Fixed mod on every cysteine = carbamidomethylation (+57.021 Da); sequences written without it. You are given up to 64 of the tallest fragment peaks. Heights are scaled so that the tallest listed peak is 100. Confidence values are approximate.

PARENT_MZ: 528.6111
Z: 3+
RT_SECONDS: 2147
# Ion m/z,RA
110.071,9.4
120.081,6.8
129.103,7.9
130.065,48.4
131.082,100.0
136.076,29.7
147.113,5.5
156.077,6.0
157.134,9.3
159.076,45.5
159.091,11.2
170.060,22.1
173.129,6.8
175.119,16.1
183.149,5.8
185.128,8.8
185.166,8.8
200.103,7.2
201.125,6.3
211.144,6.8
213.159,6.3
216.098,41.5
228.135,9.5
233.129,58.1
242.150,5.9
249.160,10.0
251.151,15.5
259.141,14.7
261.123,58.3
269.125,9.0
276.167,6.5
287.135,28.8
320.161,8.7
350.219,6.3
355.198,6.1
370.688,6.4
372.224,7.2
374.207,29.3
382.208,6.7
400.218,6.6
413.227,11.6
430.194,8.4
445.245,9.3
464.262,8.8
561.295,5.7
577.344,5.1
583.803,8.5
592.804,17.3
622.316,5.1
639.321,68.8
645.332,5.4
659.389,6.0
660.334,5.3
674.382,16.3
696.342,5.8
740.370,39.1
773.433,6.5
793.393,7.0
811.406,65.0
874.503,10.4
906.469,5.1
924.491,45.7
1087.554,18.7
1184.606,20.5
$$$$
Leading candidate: SAGALPYLATPEHTR (prob. 99%)
Mods: none; Bond coverage: 12 of 14; Organism: Frankia alni; Observed mass: 1582.811 Da
Labelled peaks:
H immonium 110.071
a2 131.082
Y immonium 136.076
int(AL-CO) 157.134
b2 159.076
y1 175.119
int(LP-CO) 183.149
int(AL) 185.128
int(AGA) 200.103
int(LP) 211.144
b3 216.098
int(PY-CO) 233.129
int(GAL) 242.150
y2-NH3 259.141
int(PY) 261.123
b4-H2O 269.125
y2 276.167
b4 287.135
y5(2+) 320.161
y6(2+) 370.688
a5 372.224
int(LPY) 374.207
b5-H2O 382.208
b5 400.218
y3 413.227
int(ALPY) 445.245
y10-H2O(2+) 583.803
y10(2+) 592.804
y5 639.321
b7 660.334
y6 740.370
y7-H2O 793.393
y7 811.406
y8 924.491
y9 1087.554
y10 1184.606

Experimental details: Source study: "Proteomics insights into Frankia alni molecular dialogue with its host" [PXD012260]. The sample was obtained from Frankia alni ACN14a. Sample details: strain: ACN14a. The proteins had been digested by trypsin. Acquisition instrument: Q Exactive.